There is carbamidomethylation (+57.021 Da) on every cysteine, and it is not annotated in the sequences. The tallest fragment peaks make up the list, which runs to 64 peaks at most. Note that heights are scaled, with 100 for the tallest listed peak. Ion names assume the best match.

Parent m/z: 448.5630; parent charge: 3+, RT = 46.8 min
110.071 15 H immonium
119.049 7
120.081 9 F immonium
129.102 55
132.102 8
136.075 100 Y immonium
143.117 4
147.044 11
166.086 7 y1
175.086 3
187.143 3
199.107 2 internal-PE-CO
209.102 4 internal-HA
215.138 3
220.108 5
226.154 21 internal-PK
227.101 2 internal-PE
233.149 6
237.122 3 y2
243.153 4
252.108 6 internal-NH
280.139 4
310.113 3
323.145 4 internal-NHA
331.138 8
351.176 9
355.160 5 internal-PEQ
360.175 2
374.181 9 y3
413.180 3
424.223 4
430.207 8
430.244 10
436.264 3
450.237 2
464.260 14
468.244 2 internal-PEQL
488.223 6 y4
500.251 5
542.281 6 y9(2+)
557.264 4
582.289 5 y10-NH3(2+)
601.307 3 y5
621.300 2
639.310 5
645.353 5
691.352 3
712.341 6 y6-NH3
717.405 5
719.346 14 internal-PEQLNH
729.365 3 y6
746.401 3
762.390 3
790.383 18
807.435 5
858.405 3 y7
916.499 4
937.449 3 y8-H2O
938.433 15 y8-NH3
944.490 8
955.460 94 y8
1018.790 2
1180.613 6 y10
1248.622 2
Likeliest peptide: YPKPEQLNHAF
Chance of being right: 99%
Mods: none
Theoretical neutral mass: 1342.6670 Da
Precursor mass error: +0.1 ppm
Intensity explained: 58%
Protein: Transmembrane protein 50B (TMEM50B, P56557)
Order taken from the database: none

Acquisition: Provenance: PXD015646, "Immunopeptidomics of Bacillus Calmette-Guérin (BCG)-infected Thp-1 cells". Recorded for this sample: organism: Homo sapiens infected with Mycobacterium bovis BCG; strain: THP-1; material: macrophage-like cells (PMA-differentiated); treatment: infection with BCG-GFP; extract: HLA class I-bound peptides (W6/32 immunoprecipitation); fraction: pooled even HPLC fractions. Protease digestion: not performed. MS instrument: Orbitrap Fusion Lumos.